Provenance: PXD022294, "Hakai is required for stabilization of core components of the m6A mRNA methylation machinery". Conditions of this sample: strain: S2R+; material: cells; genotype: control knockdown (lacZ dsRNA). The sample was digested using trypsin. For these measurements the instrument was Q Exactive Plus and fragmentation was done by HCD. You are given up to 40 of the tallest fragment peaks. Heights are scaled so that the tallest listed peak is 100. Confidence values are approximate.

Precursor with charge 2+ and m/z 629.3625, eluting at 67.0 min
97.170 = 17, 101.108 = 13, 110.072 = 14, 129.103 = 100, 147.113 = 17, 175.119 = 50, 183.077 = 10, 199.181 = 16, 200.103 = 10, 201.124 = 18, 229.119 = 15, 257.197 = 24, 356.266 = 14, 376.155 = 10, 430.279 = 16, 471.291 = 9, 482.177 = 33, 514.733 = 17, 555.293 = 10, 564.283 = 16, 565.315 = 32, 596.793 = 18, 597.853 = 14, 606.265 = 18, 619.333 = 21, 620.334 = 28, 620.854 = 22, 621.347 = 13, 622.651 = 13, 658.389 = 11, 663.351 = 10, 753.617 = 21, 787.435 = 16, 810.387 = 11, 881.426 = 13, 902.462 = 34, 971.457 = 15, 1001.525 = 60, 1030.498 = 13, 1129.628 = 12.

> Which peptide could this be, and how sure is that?
KKVDELDAALR
Confidence: very strong, 99%
Alternative assignments: nothing close

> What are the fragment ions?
[(175.12, "y1"), (430.28, "y4"), (658.39, "y6"), (787.44, "y7"), (902.46, "y8"), (1001.53, "y9"), (1129.63, "y10"), (565.32, "y10++"), (257.20, "b2"), (356.27, "b3"), (471.29, "b4"), (101.11, "a1"), (620.85, "p-NH3++")]